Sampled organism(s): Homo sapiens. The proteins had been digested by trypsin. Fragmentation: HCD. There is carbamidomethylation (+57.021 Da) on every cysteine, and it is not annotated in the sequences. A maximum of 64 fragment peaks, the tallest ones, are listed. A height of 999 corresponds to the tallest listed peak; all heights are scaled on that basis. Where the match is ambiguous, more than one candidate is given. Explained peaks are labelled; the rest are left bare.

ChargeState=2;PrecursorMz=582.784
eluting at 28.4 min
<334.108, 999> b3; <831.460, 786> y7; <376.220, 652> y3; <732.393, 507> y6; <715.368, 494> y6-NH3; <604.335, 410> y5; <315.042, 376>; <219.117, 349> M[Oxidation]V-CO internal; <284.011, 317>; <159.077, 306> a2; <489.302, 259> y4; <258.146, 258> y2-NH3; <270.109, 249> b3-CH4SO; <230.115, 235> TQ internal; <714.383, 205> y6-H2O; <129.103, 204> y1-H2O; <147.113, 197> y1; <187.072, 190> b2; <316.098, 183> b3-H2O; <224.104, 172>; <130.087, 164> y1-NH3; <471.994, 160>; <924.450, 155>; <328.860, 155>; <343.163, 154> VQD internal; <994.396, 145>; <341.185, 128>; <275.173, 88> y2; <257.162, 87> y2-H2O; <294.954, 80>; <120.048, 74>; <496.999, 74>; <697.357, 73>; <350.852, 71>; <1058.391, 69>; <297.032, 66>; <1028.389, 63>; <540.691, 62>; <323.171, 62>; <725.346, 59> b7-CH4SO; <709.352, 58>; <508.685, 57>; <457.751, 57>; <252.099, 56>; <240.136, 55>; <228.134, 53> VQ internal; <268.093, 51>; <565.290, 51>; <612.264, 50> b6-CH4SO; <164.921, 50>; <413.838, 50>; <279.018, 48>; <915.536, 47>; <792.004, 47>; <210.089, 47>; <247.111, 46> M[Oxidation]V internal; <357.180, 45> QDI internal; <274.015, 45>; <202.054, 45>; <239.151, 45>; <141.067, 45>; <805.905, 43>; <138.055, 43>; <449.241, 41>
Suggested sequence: DAM[Oxidation]VQDITQK
Match probability: 99%
Modified residues: oxidation on M3; Elemental formula: C47H81N13O19S; Calculated monoisotopic mass: 1163.5492 Da; Matched intensity: 69%; Cleavages seen: 8 of 9; Species: Homo sapiens; Neutral mass: 1163.553 Da